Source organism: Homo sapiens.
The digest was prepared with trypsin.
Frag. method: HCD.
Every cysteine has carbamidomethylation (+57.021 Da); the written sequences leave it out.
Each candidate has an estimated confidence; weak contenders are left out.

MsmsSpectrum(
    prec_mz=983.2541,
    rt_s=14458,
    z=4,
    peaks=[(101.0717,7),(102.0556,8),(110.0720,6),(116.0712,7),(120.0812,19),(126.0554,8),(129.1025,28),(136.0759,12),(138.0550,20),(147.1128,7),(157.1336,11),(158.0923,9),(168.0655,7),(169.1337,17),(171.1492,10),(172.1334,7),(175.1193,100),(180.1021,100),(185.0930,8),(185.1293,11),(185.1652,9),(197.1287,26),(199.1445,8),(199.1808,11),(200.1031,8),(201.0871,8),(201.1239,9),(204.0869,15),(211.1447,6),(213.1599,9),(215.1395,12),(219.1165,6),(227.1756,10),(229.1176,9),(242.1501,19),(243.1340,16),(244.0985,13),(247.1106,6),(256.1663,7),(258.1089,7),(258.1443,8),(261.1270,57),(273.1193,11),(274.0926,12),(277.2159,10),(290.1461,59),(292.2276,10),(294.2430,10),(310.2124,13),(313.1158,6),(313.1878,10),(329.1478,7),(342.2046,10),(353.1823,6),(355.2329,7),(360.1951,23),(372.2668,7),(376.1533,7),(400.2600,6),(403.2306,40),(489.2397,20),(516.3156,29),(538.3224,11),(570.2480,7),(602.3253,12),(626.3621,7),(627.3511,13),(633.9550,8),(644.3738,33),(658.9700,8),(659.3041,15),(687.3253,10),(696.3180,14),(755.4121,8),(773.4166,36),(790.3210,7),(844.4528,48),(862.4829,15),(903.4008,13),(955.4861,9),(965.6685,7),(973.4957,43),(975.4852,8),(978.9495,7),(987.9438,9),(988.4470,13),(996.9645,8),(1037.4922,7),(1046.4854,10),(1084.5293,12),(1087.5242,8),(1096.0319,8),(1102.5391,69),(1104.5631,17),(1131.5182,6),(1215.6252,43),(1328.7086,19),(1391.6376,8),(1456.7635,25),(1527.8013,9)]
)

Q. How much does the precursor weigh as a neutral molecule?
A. The expression (m/z − 1.00728) × 4 evaluates to 3928.987 Da.

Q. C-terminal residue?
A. Arginine, i.e. R.

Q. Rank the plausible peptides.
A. LM[Oxidation]VELSKSQDDEIGDGTTGVVVLAGALLEEAEQLLDR
Estimated confidence: 99%

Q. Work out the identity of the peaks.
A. 175.1193: y(1), 290.1461: y(2), 403.2306: y(3), 516.3156: y(4), 644.3738: y(5), 773.4166: y(6), 844.4528: y(7), 973.4957: y(8), 1102.5391: y(9), 1215.6252: y(10), 1328.7086: y(11), 1456.7635: y(13), 1527.8013: y(14), 261.1270: b(2), 360.1951: b(3), 489.2397: b(4), 602.3253: b(5), 1391.6376: b(12), 696.3180: b(12)++, 996.9645: b(19)++, 1046.4854: b(20)++, 1096.0319: b(21)++, 158.0923: y(1)-NH3, 273.1193: y(2)-NH3, 626.3621: y(5)-H2O, 627.3511: y(5)-NH3, 755.4121: y(6)-H2O, 955.4861: y(8)-H2O, 1084.5293: y(9)-H2O, 197.1287: b(2)-CH4SO, 538.3224: b(5)-CH4SO, 987.9438: b(19)-H2O++, 988.4470: b(19)-NH3++, 1037.4922: b(20)-H2O++, 157.1336: internal LA-CO, 171.1492: internal VV-CO, 185.1293: internal LA, 185.1652: internal VL-CO, 199.1445: internal VV, 199.1808: internal LL-CO, 200.1031: internal AGA, 201.0871: internal EA, 201.1239: internal LS, 213.1599: internal VL, 215.1395: internal EL-CO, 219.1165: internal M[Oxidation]V-CO, 227.1756: internal LL, 229.1176: internal VE, 242.1501: internal QL, 243.1340: internal EL, 247.1106: internal M[Oxidation]V, 256.1663: internal GVV, 258.1089: internal EQ, 258.1443: internal TGV, 313.1878: internal LAGA, 329.1478: internal AEQ, 342.2046: internal VEL, 355.2329: internal QLL, 376.1533: internal M[Oxidation]VE, 101.0717: imm Q, 102.0556: imm E

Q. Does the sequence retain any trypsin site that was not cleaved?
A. 1, namely after K7.

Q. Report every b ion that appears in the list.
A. b2, b3, b4, b5, b12, b19, b20 and b21.

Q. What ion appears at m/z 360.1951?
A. mz=360.1951; ion=b(3); description=the first 3 residues (LMV), charge 1+